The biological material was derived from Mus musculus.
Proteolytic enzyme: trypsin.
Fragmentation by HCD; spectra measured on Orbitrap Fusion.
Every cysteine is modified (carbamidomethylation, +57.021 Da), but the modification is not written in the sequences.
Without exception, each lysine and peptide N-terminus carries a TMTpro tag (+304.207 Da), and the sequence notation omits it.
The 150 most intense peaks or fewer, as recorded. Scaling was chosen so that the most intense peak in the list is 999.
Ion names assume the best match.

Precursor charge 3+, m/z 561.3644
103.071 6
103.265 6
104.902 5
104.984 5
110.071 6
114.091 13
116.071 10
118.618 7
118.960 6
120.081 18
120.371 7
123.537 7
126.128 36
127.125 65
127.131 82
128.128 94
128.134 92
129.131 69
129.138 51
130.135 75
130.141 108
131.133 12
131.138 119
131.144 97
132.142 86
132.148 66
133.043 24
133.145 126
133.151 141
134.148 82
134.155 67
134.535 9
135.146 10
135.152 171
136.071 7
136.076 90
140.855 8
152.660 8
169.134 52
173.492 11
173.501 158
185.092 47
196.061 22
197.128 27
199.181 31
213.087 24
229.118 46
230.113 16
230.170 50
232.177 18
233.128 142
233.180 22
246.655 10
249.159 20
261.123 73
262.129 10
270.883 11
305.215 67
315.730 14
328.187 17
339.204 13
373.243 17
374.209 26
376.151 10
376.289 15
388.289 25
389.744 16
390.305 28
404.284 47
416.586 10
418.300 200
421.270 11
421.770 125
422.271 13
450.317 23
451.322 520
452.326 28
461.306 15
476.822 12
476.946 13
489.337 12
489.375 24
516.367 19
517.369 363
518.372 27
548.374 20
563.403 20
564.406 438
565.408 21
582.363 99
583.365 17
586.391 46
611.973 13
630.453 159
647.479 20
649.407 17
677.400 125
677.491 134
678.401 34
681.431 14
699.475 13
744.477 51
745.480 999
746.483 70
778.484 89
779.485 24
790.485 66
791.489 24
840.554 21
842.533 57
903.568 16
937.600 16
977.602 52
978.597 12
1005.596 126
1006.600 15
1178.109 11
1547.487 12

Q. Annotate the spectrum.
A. 745.480 b4, 451.322 y1, 564.406 y2, 517.369 b2, 418.300 b1, 135.152 tag reporter, 630.453 b3, 233.128 int. PY-CO, 133.151 tag reporter, 677.491 y3, 133.145 tag reporter, 1005.596 b6, 131.138 tag reporter, 130.141 tag reporter, 131.144 tag reporter, 128.128 tag reporter, 128.134 tag reporter, 136.076 imm(Y), 132.142 tag reporter, 127.131 tag reporter, 134.148 tag reporter, 130.135 tag reporter, 261.123 int. PY, 746.483 b4 13C, 129.131 tag reporter, 134.155 tag reporter, 305.215 intact tag, 132.148 tag reporter, 127.125 tag reporter, 842.533 b5, 977.602 a6, 129.138 tag reporter, 185.092 int. DP-CO, 229.118 int. LD, 126.128 tag reporter, 452.326 y1 13C, 390.305 a1, 518.372 b2 13C, 374.209 int. PYL, 489.375 a2, 213.087 int. DP, 840.554 y4, 565.408 y2 13C, 328.187 int. VLD, 937.600 y5, 1006.600 b6 13C, 978.597 a6 13C, 131.133 tag reporter, 135.146 tag reporter, 376.151 int. DPY, 262.129 int. PY 13C

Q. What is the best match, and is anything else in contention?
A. LVLDPYLLK (secure, 99%)

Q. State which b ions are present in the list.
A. b1, b2, b3, b4, b5 and b6.

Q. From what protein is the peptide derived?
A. Small ribosomal subunit protein uS17m (Mrps17, Q9CQE3), residues 33 to 41.

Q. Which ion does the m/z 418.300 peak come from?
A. Ion: b1. m/z: 418.300. Corresponds to the first residue (L), charge 1+.